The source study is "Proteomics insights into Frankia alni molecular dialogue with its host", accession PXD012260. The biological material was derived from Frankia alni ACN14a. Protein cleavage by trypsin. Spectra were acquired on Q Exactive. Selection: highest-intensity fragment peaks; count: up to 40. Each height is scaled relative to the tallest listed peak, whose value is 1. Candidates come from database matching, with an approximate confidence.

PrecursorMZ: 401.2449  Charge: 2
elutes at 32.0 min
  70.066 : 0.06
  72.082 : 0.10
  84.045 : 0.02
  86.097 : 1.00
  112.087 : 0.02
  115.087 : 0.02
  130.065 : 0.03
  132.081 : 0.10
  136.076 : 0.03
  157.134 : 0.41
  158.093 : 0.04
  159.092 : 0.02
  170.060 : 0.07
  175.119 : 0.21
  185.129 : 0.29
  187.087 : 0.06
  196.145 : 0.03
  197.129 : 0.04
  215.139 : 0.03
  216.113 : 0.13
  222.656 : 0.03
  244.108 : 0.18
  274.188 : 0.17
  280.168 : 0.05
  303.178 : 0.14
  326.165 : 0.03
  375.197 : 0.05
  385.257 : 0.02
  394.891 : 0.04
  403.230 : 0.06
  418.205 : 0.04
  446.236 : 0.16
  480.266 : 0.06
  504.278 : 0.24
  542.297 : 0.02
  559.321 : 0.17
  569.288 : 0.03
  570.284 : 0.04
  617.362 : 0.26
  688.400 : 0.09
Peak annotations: 72.08 is imm V | 84.05 is imm E-18 | 86.10 is imm L/I | 112.09 is imm R-17 | 157.13 is a2 | 158.09 is y1-17 | 175.12 is y1 | 185.13 is b2 | 197.13 is int LT-18 | 215.14 is int LT | 274.19 is y2 | 403.23 is y3 | 504.28 is y4 | 617.36 is y5 | 688.40 is y6
Proposed peptide: LALTEVR
Confidence: very high
Alternative assignments: n/a
Chemical formula: C35H64N10O11 | Intensity explained: 65% | Taxon: Frankia alni